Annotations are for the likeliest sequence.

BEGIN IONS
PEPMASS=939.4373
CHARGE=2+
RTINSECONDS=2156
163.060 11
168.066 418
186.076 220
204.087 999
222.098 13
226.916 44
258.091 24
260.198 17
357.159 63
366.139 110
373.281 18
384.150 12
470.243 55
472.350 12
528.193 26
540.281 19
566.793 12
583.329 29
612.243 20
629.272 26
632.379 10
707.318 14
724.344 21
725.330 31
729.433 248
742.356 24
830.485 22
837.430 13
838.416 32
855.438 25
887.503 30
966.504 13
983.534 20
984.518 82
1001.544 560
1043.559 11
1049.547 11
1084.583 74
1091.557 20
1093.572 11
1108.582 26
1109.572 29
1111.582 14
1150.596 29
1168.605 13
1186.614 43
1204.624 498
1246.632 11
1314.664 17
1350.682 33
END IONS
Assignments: 168.066 ox HexNAc-2H2O | 186.076 ox HexNAc-H2O | 204.087 ox HexNAc | 258.091 internal PC(+57.02) | 260.198 y2 | 357.159 internal PC(+57.02)V | 366.139 ox HexHexNAc | 373.281 y3 | 470.243 internal PC(+57.02)VL | 472.350 y4 | 528.193 ox Hex2HexNAc | 583.329 internal PC(+57.02)VLL | 612.243 b6-NH3 | 629.272 b6 | 632.379 y5 | 724.344 b7-H2O | 725.330 b7-NH3 | 729.433 y6 | 742.356 b7 | 830.485 y7 | 837.430 b8-H2O | 838.416 b8-NH3 | 855.438 b8 | 887.503 y8 | 1001.544 Y0 | 1204.624 Y1 | 1350.682 Y1+Fuc
Rank 1: N(+876.32)GTPC(+57.02)VLLK
Conf.: 0.90
Monoisotopic mass: 1876.8599 Da
Observed mass: 1876.860 Da

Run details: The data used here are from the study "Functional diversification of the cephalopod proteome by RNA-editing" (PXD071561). Sample from Doryteuthis pealeii. Peptides were generated by digestion with trypsin. Which instrument and fragmentation? Orbitrap Exploris 480 and HCD.